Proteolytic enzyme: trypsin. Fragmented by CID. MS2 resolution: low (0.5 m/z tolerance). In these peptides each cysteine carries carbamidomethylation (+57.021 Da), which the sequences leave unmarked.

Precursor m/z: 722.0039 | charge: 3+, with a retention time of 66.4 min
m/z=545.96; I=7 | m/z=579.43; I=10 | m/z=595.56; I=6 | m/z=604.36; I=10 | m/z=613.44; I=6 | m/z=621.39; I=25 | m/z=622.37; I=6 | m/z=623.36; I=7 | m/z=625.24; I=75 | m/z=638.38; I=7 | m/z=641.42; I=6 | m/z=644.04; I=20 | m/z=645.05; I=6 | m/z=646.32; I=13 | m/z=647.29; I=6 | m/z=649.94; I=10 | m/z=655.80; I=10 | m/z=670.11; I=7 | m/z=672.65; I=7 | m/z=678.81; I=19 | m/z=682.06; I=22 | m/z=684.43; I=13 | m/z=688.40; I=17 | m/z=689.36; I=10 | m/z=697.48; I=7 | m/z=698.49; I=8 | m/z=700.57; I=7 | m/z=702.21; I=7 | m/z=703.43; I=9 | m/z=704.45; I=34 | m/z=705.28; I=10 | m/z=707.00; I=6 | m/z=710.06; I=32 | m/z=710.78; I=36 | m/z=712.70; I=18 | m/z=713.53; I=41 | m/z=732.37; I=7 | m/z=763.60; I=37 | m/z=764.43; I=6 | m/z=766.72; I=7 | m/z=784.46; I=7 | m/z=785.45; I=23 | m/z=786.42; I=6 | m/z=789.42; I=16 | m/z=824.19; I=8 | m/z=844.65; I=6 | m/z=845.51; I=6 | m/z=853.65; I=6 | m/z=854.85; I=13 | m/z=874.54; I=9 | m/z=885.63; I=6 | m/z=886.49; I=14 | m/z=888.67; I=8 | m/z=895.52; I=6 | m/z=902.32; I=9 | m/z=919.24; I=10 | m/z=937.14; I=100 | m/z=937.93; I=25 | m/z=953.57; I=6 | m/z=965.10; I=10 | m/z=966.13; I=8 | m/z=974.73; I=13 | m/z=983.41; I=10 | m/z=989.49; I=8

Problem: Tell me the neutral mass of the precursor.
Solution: Mass (neutral) 2162.990 Da, computed as (m/z − 1.00728) × 3.

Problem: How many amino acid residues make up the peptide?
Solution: 19 residues long.

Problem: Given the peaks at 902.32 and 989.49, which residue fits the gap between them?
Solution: For a gap of 87.17, the match is serine (S), with residue mass 87.03.

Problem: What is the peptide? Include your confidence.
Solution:
1. QYPSYYSSQASITPYGSHK - 99%

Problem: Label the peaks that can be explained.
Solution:
  789.42 y_7
  902.32 y_8
  989.49 y_9
  638.38 y_12(2+)
  682.06 y_13(2+)
  763.60 y_14(2+)
  937.14 y_17(2+)
  625.24 y_17(3+)
  579.43 b_10-18(2+)
  688.40 y_6 or b_12(2+)
  888.67 y_16(2+) or b_16-18(2+)

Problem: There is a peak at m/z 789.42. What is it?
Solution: m/z 789.42 is identified as y_7, representing the last 7 residues (TPYGSHK), charge 1+.

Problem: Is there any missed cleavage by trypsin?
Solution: None.

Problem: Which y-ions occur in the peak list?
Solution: y7, y8, y9, y12, y13, y14 and y17.

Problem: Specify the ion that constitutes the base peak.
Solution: m/z 937.14 represents y_17(2+), namely the last 17 residues (PSYYSSQASITPYGSHK), charge 2+.